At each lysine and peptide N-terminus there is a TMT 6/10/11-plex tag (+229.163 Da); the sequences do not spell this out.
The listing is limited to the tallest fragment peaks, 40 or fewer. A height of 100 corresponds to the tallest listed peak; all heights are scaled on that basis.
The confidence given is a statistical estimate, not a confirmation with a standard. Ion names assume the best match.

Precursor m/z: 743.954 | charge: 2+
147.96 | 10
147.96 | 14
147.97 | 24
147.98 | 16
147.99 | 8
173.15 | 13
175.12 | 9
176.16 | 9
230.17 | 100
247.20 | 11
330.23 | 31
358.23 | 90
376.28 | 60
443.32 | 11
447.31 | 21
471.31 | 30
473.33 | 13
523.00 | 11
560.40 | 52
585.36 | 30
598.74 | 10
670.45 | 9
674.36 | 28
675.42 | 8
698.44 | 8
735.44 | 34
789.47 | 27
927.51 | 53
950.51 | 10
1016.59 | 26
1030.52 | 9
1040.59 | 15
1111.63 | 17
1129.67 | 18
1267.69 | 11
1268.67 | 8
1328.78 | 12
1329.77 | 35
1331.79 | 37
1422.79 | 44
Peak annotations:
| m/z | ion |
|---|---|
| 376.28 | y1 +K |
| 447.31 | y2 +A |
| 560.40 | y3 +L |
| 675.42 | y4 +D |
| 789.47 | y5 +N |
| 1016.59 | y7 +NL |
| 1129.67 | y8 +I |
| 358.23 | b1 +Q |
| 471.31 | b2 +I |
| 585.36 | b3 +N |
| 698.44 | b4 +L |
| 927.51 | b6 +ND |
| 1040.59 | b7 +L |
| 1111.63 | b8 +A |
| 330.23 | a1 |
| 443.32 | a2 |
| 670.45 | a4 |
| 735.44 | parent-NH3^2 |
| 230.17 | intact tag |
Potential peptides:
#1 QINLNDLAK (99%)
Chemical formula: C60[13C]8H117N15[15N]2O19
Matched intensity: 65%
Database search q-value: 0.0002
Measured neutral mass: 1485.893 Da
Stretches of unproven order: none

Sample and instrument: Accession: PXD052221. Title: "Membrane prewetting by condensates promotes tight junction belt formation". Derived from Canis lupus familiaris. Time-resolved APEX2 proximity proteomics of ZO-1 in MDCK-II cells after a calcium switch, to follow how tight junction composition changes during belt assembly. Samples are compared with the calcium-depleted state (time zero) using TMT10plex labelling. Sample details: strain: MDCK-II. Protease for the digest: trypsin. Instrument of acquisition: Orbitrap Fusion Lumos.